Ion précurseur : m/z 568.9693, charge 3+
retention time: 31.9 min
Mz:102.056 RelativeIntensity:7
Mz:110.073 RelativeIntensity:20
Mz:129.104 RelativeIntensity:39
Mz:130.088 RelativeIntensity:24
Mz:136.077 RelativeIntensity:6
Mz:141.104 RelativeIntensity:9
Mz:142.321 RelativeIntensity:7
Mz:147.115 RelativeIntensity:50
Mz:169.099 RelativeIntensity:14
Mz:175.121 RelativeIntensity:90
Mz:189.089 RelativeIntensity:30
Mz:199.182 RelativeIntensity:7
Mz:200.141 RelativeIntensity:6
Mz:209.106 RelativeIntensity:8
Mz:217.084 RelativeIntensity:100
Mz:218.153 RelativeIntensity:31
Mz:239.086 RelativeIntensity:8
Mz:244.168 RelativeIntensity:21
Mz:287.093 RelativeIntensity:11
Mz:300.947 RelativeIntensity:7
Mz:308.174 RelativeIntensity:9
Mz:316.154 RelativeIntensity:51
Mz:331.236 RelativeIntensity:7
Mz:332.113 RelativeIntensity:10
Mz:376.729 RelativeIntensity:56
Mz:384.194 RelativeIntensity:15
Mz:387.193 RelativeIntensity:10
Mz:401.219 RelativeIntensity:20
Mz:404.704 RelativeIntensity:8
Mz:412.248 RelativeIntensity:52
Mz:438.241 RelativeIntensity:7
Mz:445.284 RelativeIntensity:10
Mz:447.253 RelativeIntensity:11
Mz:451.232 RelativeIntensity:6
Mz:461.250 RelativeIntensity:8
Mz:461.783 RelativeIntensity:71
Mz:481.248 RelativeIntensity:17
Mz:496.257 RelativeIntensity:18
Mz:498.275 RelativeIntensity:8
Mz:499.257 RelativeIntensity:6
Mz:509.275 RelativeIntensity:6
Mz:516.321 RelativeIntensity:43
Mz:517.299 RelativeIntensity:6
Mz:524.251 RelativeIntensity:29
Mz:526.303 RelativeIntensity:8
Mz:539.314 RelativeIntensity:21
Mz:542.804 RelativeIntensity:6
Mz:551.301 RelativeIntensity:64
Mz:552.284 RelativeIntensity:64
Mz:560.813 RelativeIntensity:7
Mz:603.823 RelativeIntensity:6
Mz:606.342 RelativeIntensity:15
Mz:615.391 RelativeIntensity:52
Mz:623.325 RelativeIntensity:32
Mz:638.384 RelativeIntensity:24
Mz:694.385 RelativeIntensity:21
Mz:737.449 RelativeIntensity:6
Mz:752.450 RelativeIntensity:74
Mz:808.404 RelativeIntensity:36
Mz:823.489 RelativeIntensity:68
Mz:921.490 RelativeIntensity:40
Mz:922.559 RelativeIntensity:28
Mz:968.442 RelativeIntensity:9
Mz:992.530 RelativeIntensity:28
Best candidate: KPDSAPENEVVGHGLR - 90%
Mods: none
Elemental formula: C72H117N23O25
Calculated monoisotopic mass: 1703.8591 Da
Bond coverage: 5 of 15
Protein: Uncharacterized protein (C122C_0369, A0ABM9V1W5)
Location: 38-53
Taxon: Leuconostoc gasicomitatum
Fragment ions: immonium E (102.056); immonium H (110.073); y1 (175.121); b5-18 (481.248); b5 (499.257); y5 (539.314); y11^2+ (603.823); y6 (638.384); y7 (737.449); b9 (968.442)

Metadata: The enzyme used for digestion was trypsin. Acquisition: HCD on Q Exactive HF-X.